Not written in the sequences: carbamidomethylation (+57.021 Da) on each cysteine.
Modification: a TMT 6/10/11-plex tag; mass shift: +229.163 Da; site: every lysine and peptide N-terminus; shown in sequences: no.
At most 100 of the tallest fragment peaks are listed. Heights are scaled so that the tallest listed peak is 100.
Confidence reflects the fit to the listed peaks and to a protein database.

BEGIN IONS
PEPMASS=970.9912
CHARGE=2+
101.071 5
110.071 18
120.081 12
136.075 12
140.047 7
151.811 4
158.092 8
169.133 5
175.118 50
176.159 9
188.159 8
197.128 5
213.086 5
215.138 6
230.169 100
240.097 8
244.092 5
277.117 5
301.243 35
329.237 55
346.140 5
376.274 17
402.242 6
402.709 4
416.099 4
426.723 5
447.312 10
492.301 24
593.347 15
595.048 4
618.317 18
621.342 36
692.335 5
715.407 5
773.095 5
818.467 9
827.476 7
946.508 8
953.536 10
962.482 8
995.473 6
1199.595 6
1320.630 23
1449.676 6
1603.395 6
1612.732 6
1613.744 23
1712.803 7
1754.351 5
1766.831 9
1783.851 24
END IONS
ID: VYEPVETFESLNER
Probability: 90%
PTMs: only the fixed ones
Elemental formula: C84[13C]4H134N19[15N]O29
Calculated mass: 1939.9730 Da
Precursor mass error: -2.7 ppm
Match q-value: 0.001
Protein: Dynein heavy chain 5, axonemal (NEMVEDRAFT_v1g165696, A7S2L5)
Location: 2852-2865
Organism: Nematostella vectensis
Measured neutral mass: 1939.968 Da
Identified fragments: 230.169 is intact tag, 329.237 is b1, 175.118 is y1, 621.342 is b3, 301.243 is a1, 492.301 is b2, 1320.630 is y11, 618.317 is y5, 593.347 is a3, 136.075 is Y immonium, 120.081 is F immonium, 946.508 is b6, 962.482 is prec-NH3^2+, 158.092 is y1-NH3, 995.473 is y8, 1449.676 is y12, 1612.732 is y13, 197.128 is int(PV), 277.117 is int(FE), 244.092 is int(NE), 169.133 is int(PV-CO)

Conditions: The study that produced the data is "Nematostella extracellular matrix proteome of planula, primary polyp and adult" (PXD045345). Sampled organism(s): Nematostella vectensis. Sample conditions: material: decellularized mesoglea (extracellular matrix). Peptides were generated by digestion with trypsin. The mass spectrometer used for acquisition was Q Exactive.